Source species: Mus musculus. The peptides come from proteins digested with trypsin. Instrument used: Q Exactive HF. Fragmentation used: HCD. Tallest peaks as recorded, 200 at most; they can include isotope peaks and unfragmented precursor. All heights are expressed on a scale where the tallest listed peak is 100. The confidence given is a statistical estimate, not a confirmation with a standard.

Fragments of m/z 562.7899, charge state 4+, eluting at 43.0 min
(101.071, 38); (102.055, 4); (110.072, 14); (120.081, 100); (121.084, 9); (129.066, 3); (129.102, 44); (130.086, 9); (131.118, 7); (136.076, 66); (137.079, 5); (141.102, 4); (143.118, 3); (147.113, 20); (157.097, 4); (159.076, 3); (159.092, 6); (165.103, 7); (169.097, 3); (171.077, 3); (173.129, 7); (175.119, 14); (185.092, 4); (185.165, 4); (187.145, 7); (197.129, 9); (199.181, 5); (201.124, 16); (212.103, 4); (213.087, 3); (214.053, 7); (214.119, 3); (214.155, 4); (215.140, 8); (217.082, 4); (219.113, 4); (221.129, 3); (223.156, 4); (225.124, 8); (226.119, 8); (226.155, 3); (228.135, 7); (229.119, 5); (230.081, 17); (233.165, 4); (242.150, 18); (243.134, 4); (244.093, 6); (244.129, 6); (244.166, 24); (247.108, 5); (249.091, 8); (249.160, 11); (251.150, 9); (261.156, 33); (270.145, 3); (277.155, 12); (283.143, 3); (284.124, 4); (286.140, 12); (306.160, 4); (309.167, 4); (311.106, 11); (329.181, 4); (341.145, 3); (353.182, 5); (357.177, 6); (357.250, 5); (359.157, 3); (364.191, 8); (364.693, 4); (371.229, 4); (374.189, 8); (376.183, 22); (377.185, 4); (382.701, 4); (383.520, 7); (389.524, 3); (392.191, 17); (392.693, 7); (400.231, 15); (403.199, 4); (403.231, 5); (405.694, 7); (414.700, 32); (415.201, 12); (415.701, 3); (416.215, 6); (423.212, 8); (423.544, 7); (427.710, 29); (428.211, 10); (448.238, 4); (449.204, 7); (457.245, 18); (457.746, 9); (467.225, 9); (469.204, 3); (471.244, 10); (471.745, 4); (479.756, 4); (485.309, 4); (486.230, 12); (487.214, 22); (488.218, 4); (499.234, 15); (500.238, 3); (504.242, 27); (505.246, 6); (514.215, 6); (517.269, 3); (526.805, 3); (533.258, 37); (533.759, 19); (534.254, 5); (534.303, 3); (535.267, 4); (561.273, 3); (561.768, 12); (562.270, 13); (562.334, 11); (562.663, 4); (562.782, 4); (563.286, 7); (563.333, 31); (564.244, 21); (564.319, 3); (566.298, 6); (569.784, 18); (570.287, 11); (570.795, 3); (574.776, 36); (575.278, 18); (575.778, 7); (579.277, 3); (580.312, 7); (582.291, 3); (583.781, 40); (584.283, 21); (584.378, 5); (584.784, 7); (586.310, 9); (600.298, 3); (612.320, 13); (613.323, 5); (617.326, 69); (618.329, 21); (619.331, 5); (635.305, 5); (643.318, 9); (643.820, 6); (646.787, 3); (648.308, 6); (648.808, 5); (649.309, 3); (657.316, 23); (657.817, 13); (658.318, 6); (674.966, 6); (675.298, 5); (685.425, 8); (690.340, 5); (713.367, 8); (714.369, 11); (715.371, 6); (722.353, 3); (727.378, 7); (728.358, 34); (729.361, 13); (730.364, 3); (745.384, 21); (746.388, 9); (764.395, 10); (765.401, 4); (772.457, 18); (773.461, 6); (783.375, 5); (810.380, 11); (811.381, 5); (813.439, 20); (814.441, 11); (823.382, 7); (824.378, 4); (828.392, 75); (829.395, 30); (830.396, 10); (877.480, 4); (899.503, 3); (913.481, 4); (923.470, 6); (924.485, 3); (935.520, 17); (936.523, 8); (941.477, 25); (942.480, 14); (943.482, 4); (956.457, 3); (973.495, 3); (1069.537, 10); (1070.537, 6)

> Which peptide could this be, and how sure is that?
RRPEEDAPNTFYSTVQIPK [99%]

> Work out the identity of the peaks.
mz,ion
101.071,immonium Q
102.055,immonium E
120.081,immonium F
121.084,immonium F iso1
129.102,y1-H2O
130.086,y1-NH3
136.076,immonium Y
137.079,immonium Y iso1
147.113,y1
226.155,y2-H2O
244.166,y2
284.124,internal-DAP
329.181,internal-TVQ
357.250,y3
389.524,b10 3+
392.191,b6 2+
392.693,b6 2+ iso1
416.215,internal-STVQ
427.710,b7 2+
428.211,b7 2+ iso1
485.309,y4
533.258,b9 2+
533.759,b9 2+ iso1
574.776,b10-H2O 2+
575.278,b10-H2O 2+ iso1
575.778,b10-H2O 2+ iso2
583.781,b10 2+
584.283,b10 2+ iso1
584.378,y5
584.784,b10 2+ iso2
648.308,b11-H2O 2+
648.808,b11-H2O 2+ iso1
649.309,b11-H2O 2+ iso2
657.316,b11 2+
657.817,b11 2+ iso1
658.318,b11 2+ iso2
685.425,y6
772.457,y7
773.461,y7 iso1
783.375,b6
935.520,y8
936.523,y8 iso1